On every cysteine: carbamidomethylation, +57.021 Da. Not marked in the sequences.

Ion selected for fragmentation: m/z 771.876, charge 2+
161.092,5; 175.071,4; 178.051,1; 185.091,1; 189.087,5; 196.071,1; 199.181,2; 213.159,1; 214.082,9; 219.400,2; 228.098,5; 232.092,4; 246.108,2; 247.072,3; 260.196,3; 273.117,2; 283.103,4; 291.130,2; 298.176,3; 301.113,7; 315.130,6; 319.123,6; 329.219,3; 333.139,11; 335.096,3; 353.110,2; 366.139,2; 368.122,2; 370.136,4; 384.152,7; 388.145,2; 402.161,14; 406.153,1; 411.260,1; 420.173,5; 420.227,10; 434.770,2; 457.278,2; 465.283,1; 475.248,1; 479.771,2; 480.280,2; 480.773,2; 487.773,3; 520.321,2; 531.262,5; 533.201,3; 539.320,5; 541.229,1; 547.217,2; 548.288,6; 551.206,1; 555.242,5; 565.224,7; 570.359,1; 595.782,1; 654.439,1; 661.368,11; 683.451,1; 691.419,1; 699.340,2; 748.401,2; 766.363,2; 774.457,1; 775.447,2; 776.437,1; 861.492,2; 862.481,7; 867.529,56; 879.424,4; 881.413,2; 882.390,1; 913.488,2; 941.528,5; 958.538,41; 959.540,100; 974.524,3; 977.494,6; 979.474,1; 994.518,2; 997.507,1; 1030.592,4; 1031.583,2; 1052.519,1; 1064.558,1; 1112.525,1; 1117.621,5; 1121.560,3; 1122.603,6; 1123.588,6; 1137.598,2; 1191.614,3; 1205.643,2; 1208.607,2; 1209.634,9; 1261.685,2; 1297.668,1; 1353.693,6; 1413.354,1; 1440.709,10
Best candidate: no confident match

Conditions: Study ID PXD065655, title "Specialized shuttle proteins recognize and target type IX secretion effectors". The sample comes from Flavobacterium johnsoniae. The sample: strain: CJ1827 (streptomycin-resistant derivative of ATCC 17061); material: cell lysate; medium: Casitone Yeast Extract (CYE); extract: anti-GFP co-immunoprecipitation after DSSO cross-linking. For digestion, trypsin was used. Instrument = Q Exactive Plus. The peak lists were processed by MaxQuant, which moves fragments of known charge to their 1+ m/z.